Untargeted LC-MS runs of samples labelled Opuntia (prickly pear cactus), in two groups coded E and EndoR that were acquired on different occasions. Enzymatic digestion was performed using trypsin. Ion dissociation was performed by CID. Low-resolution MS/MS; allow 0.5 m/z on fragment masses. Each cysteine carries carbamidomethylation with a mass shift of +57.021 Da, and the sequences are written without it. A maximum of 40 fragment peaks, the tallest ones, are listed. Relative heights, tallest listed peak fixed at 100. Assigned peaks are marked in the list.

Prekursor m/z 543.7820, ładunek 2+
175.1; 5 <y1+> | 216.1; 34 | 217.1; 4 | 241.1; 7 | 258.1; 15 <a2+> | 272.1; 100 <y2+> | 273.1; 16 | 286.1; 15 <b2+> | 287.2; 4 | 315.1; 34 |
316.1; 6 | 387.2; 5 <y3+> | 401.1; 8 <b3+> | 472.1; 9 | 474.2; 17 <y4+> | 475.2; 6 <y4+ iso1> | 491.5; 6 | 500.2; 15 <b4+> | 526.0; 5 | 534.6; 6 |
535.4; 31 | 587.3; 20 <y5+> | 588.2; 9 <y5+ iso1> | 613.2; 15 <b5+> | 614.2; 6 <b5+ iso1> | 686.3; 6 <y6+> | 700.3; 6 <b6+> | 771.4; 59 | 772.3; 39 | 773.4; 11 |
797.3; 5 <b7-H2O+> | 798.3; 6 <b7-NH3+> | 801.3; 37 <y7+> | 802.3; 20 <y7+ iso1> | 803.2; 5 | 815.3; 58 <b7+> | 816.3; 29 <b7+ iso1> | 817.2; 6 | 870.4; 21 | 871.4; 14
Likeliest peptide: WVDVLSDPR - near certain
PTMs: none
Theoretical neutral mass: 1085.5506 Da
Matched intensity: 56%
Cleavages seen: 7 of 8
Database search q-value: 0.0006
Observed mass: 1085.549 Da
Residues whose order the peaks leave open: W1-V2